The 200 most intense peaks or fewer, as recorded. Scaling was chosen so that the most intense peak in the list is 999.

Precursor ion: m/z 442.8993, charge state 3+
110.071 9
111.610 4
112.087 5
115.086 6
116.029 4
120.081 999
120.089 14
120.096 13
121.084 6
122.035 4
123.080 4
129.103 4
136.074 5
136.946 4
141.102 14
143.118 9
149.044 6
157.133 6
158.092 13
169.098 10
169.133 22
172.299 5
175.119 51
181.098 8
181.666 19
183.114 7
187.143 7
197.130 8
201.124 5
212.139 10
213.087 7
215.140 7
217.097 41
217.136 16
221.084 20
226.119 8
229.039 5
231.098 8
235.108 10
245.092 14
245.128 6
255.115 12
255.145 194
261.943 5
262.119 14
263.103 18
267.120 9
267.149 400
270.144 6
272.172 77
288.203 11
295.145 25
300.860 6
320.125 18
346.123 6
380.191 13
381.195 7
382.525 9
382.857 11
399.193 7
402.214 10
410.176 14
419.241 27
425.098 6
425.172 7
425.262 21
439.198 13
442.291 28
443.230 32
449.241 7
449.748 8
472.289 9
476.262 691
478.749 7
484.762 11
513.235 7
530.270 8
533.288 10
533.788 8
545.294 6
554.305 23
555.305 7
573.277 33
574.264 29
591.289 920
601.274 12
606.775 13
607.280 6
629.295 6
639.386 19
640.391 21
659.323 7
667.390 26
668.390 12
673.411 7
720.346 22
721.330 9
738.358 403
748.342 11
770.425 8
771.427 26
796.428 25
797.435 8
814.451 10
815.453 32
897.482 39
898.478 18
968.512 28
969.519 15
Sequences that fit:
1) FNPATEIEHLR	99%
Mods: none
Precursor error: +2.5 ppm
Explained intensity: 28%
Bonds covered: 9 of 10
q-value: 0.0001
Source protein: Putative cytochrome P450 141 (cyp141, P9WPL7)
Species: Mycobacterium tuberculosis
Precursor neutral mass: 1325.676 Da
Stretches of unproven order: F1-N2
Fragment assignments:
| m/z | ion |
|---|---|
| 120.081 | F immonium |
| 175.119 | y1 |
| 897.482 | y7 |
| 968.512 | y8 |
| 667.390 | y5 |
| 796.428 | y6 |
| 554.305 | y4 |
| 425.262 | y3 |
| 898.478 | y7 isotope |
| 969.519 | y8 isotope |
| 245.092 | b2-NH3 |
| 262.119 | b2 |
| 380.191 | internal-IEH |
| 158.092 | y1-NH3 |
| 668.390 | y5 isotope |
| 288.203 | y2 |
| 484.762 | y8++ |
| 533.288 | y9++ |
| 110.071 | H immonium |
| 797.435 | y6 isotope |
| 533.788 | y9++ isotope |
| 449.241 | y7++ |
| 381.195 | internal-IEH isotope |
| 555.305 | y4 isotope |
| 121.084 | F immonium isotope |
| 270.144 | internal-PAT |
| 112.087 | R-NH3 immonium |
Apparently also in the isolation window: FFDGFPR, charge 2, m/z 443.22; its peaks: y2 272.172, b2 295.145, y3 419.241, y4 476.262, y5 591.289, y6 738.358

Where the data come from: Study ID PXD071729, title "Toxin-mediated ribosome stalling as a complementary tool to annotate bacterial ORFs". Source organism: Mycobacterium tuberculosis H37Rv. Enzyme: trypsin. Analysis was carried out on Orbitrap Eclipse.